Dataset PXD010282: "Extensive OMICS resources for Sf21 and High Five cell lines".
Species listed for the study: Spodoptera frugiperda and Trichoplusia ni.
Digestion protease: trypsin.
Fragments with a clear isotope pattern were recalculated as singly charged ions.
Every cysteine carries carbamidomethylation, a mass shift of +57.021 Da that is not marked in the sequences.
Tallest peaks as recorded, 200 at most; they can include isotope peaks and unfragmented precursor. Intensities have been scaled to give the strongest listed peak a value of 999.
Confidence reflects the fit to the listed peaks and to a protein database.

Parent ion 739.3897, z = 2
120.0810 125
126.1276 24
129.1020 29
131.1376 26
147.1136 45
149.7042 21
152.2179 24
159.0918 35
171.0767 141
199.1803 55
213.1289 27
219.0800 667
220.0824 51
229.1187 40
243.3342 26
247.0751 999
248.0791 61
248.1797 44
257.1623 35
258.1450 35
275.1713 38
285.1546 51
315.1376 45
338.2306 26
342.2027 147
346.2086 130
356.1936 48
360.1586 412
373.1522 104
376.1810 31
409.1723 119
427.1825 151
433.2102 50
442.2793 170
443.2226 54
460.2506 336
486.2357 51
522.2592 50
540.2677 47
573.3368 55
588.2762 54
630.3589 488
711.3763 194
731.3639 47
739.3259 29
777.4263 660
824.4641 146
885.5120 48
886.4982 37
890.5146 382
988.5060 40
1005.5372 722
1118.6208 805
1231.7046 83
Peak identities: 120.0810: F immonium, 129.1020: y1-H2O, 147.1136: y1, 219.0800: a2, 220.0824: a2 iso1, 229.1187: internal LD, 247.0751: b2, 248.0791: b2 iso1, 257.1623: y2-H2O, 258.1450: y2-NH3, 275.1713: y2, 285.1546: internal GIN, 342.2027: internal ILD, 346.2086: y3, 356.1936: internal GINA, 360.1586: b3, 433.2102: internal DLFG, 443.2226: y4-NH3, 460.2506: y4, 573.3368: y5, 588.2762: b5, 630.3589: y6, 777.4263: y7, 890.5146: y8, 988.5060: y9-NH3, 1005.5372: y9, 1118.6208: y10, 1231.7046: y11
Suggested sequence: DMILDLFGINAQK
Posterior probability: 0.99
Lower-ranked matches: none
Modifications: none; Molecular formula: C66H108N16O20S; Calculated monoisotopic mass: 1476.7647 Da; Precursor mass error: +0.1 ppm; Matched intensity: 79%; Backbone bonds with an ion: 11 of 12; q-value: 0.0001; Organism: Trichoplusia ni; Observed mass: 1476.765 Da